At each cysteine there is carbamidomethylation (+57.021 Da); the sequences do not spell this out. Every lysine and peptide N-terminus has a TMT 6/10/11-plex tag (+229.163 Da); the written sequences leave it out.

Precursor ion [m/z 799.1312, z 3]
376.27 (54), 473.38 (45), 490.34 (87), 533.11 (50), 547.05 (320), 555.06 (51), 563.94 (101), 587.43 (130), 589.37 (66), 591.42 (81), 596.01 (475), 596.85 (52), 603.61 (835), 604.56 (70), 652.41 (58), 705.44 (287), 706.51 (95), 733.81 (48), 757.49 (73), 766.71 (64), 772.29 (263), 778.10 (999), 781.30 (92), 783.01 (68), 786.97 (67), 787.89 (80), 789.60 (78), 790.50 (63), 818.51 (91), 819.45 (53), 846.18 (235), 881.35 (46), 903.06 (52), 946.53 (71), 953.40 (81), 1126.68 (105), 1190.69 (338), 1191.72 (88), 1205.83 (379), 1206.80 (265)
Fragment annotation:
376.27 y1
490.34 y2
591.42 y3
705.44 y4
818.51 y5
946.53 y6
1190.69 y8
596.01 y8^2
783.01 y11^2
587.43 b1
547.05 b5^2
1205.83 b6
603.61 b6^2
789.60 b9^2
846.18 b10^2
903.06 b11^2
953.40 b12^2
706.51 y4 M+1
819.45 y5 M+1
1191.72 y8 M+1
1206.80 b6 M+1
Proposed peptides:
- KPFNFLPM[Oxidation]QINTNK (0.99)
Mods: oxidation on M8; Calculated monoisotopic mass: 2394.3702 Da; Mass error: +0.7 ppm; Share of listed intensity explained: 64%; Backbone bonds with an ion: 10 of 13; Protein's organism: Homo sapiens; Neutral mass: 2394.372 Da; Residues whose order the peaks leave open: P2-F3, N4-F5, P7-M8

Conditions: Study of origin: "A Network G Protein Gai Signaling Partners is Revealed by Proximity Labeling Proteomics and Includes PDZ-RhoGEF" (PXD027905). In terms of species, the sample is from Homo sapiens. Proteins were cut into peptides with trypsin. Measured on Orbitrap Fusion (CID). The fragment scans are low resolution (about ±0.5 m/z).